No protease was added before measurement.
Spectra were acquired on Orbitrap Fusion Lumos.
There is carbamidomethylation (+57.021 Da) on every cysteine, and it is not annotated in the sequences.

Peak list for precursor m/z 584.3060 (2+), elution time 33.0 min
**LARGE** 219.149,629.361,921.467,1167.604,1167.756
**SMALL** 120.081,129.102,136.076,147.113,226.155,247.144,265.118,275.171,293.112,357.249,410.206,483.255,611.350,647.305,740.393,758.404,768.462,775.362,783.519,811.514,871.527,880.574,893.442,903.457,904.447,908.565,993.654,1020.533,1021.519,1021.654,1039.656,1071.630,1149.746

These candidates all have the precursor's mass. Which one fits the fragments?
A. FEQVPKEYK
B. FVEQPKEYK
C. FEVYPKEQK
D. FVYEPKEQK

D, i.e. FVYEPKEQK. The counts of b and y ions that match are 3 for A, 5 for B, 6 for C and 9 for D.

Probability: 99%
Assignments:
147.113	y(1)
275.171	y(2)
629.361	y(5)
758.404	y(6)
921.467	y(7)
1020.533	y(8)
247.144	b(2)
410.206	b(3)
893.442	b(7)
129.102	y(1)-H2O
611.350	y(5)-H2O
740.393	y(6)-H2O
903.457	y(7)-H2O
904.447	y(7)-NH3
219.149	a(2)
1167.604	precursor
226.155	int(PK)
265.118	int(YE-CO)
293.112	int(YE)
483.255	int(PKEQ)
120.081	imm(F)
136.076	imm(Y)